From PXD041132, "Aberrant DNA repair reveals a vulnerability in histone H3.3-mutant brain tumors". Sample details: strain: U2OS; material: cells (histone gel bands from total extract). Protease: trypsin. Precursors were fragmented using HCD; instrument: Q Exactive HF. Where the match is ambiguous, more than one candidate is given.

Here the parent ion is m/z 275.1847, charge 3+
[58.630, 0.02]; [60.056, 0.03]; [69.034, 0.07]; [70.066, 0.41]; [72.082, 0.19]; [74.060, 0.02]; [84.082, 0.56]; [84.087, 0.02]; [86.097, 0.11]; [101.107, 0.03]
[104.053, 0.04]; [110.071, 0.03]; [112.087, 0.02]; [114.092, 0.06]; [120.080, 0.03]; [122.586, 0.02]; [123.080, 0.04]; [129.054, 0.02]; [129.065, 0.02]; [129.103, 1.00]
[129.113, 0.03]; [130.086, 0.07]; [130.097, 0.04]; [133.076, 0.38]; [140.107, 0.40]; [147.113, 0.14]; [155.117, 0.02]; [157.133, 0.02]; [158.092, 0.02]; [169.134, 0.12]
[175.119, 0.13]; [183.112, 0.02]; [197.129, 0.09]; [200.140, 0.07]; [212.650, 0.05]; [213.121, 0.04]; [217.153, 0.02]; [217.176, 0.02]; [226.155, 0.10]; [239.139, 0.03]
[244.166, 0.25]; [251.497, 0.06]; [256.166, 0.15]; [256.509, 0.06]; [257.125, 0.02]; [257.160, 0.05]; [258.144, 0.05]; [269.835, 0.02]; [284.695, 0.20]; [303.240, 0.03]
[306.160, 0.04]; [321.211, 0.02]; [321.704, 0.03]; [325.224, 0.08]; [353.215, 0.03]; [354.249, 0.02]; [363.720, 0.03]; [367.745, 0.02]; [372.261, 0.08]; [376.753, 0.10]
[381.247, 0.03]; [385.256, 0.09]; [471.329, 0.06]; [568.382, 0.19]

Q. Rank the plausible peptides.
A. AK[Propionyl]PVKPK (0.90)

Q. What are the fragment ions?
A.
70.066  imm(P)
72.082  imm(V)
74.060  y1++
84.082  imm(K-NH3)
101.107  imm(K)
122.586  y2++
129.103  y1-H2O
130.086  y1-NH3
147.113  y1
226.155  y2-H2O
239.139  b2-NH3
244.166  y2
256.166  b2
284.695  y5++
325.224  a3
353.215  b3
354.249  y3-H2O
372.261  y3
376.753  y6++
381.247  int. K[Propionyl]PV
471.329  y4
568.382  y5

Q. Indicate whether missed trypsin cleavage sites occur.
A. There are none.